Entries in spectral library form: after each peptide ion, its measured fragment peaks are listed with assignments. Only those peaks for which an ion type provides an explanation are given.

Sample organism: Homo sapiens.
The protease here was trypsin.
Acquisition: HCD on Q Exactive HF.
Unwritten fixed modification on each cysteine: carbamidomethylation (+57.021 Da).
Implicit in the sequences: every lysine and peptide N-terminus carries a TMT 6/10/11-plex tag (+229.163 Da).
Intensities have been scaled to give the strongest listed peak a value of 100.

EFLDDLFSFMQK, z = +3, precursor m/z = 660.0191
120.0810 100 [Imm-F] / 207.1130 9 [FS-CO internal] / 217.0971 3 [FS-H2O internal] / 230.1703 28 [whole tag]
231.0610 2 [DD internal] / 235.1077 5 [FS internal] / 244.1575 3 [y2-NH3++] / 331.2176 3 [a1+]
359.2126 15 [b1+] / 376.2758 33 [y1+] / 478.2859 3 [a2+] / 486.3231 5 [y2-H2O+]
487.3079 12 [y2-NH3+] / 504.3341 33 [y2+] / 506.2814 20 [b2+] / 591.3704 2 [a3+]
619.3648 12 [b3+] / 635.3746 20 [y3+] / 734.3916 19 [b4+] / 782.4433 5 [y4+]
831.4084 3 [b5-H2O+] / 849.4189 97 [b5+] / 851.4658 1 [y5-H2O+] / 869.4760 7 [y5+]
934.5093 3 [a6+] / 944.4939 1 [b6-H2O+] / 962.5029 19 [b6+] / 1016.5438 1 [y6+]
1081.5760 2 [a7+] / 1109.5720 2 [b7+] / 1178.5919 5 [b8-H2O+]
ID confidence: firm, 99%

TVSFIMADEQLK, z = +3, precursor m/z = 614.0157
120.0811 33 [Imm-F] / 187.0714 7 [AD internal] / 217.0820 6 [DE-CO internal] / 230.1703 66 [whole tag]
245.0768 11 [DE internal] / 318.1119 8 [MAD internal] / 331.2175 20 [b1+] / 376.2756 100 [y1+]
430.2864 17 [b2+] / 489.3600 49 [y2+] / 499.3078 18 [b3-H2O+] / 517.3187 47 [b3+]
600.3919 15 [y3-NH3+] / 617.4183 13 [y3+] / 636.3921 25 [a4+] / 646.3765 25 [b4-H2O+]
664.3870 97 [b4+] / 746.4621 7 [y4+] / 749.4762 13 [a5+] / 777.4710 67 [b5+]
861.4875 8 [y5+] / 908.5115 10 [b6+]
ID confidence: firm, 99%

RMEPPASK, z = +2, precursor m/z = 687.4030
112.0871 5 [Imm-R-NH3] / 230.1703 100 [whole tag] / 376.2757 30 [y1+] / 386.2709 17 [b1+]
463.3066 8 [y2+] / 489.3161 5 [a2+] / 500.2844 10 [b2-NH3+] / 517.3112 11 [b2+]
534.3440 11 [y3+] / 618.3591 23 [a3+] / 629.3278 28 [b3-NH3+] / 631.3972 18 [y4+]
646.3541 58 [b3+] / 678.8881 31 [parent-NH3++] / 710.4398 4 [y5-H2O+] / 726.3829 4 [b4-NH3+]
728.4501 58 [y5+] / 988.5322 6 [y7+]
ID confidence: firm, 99%

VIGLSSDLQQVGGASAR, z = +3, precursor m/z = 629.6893
158.0925 14 [y1-NH3+] / 159.0765 5 [AS internal] / 175.1191 26 [y1+] / 183.1130 9 [LS-H2O internal]
201.1235 9 [LS internal] / 229.1297 7 [y2-NH3+] / 230.1702 53 [whole tag] / 242.1500 6 [LQ internal]
272.0878 9 [SSD-H2O internal] / 290.0982 5 [SSD internal] / 301.2437 14 [a1+] / 316.1617 7 [y3-NH3+]
329.2385 36 [b1+] / 333.1884 6 [y3+] / 442.3228 24 [b2+] / 461.2465 12 [y5+]
499.3445 47 [b3+] / 501.2416 6 [y6-NH3+] / 518.2686 79 [y6+] / 584.4339 12 [a4+]
612.4288 43 [b4+] / 617.3369 39 [y7+] / 681.4501 8 [b5-H2O+] / 699.4609 17 [b5+]
728.3667 8 [y8-NH3+] / 745.3956 27 [y8+] / 768.4821 5 [b6-H2O+] / 856.4265 8 [y9-NH3+]
873.4548 11 [y9+] / 883.5087 7 [b7-H2O+] / 901.5195 100 [b7+] / 1014.6003 8 [b8+]
ID confidence: firm, 99%

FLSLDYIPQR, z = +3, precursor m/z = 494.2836
120.0810 32 [Imm-F] / 136.0758 83 [Imm-Y] / 158.0925 7 [y1-NH3+] / 175.1190 56 [y1+]
198.1239 4 [PQ-CO internal] / 200.6189 10 [y3++] / 226.1187 23 [PQ internal] / 230.1703 41 [whole tag]
286.1510 12 [y2-NH3+] / 303.1776 12 [y2+] / 349.2437 16 [a1+] / 377.2386 44 [b1+]
382.2199 5 [y3-H2O+] / 383.2039 21 [y3-NH3+] / 400.2305 100 [y3+] / 462.3277 8 [a2+]
490.3227 32 [b2+] / 513.3147 12 [y4+] / 549.3598 9 [a3+] / 559.3448 23 [b3-H2O+]
577.3551 49 [b3+] / 662.4445 4 [a4+] / 676.3777 16 [y5+] / 690.4393 9 [b4+]
791.4049 8 [y6+] / 805.4659 92 [b5+]
ID confidence: firm, 99%